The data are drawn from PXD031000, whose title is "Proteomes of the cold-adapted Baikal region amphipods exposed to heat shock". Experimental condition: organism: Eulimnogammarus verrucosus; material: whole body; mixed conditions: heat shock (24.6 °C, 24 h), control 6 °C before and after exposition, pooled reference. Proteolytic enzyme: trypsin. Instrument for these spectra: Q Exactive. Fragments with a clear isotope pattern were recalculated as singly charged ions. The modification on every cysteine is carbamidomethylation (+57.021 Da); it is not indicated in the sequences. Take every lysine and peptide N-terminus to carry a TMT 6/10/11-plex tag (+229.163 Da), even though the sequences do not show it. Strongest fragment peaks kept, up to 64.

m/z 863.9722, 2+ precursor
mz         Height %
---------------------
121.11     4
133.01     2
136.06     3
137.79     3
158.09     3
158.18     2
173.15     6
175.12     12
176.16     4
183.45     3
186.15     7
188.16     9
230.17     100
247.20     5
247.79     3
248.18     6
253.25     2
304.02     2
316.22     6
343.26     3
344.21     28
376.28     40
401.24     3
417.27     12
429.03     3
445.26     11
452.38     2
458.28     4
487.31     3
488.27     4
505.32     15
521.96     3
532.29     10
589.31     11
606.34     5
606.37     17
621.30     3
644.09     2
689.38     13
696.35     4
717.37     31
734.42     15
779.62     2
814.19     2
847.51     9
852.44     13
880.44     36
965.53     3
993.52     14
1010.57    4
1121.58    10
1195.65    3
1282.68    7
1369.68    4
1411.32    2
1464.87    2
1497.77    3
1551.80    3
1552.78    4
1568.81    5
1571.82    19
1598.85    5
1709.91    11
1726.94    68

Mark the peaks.
376.28 = y1, 505.32 = y2, 606.37 = y3, 734.42 = y4, 847.51 = y5, 1010.57 = y6, 1195.65 = y8, 1282.68 = y9, 344.21 = b1, 445.26 = b2, 532.29 = b3, 589.31 = b4, 717.37 = b5, 880.44 = b6, 993.52 = b7, 1121.58 = b8, 487.31 = y2-H2O, 316.22 = a1, 417.27 = a2, 689.38 = a5, 852.44 = a6, 965.53 = a7, 1726.94 = precursor, 230.17 = whole tag

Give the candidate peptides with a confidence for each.
NTSGQYLQTEK
ID confidence: confident, 99%
Next best: n/a

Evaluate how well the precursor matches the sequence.
The theoretical value, m/z 863.9724, yields a relative error of -0.3 ppm.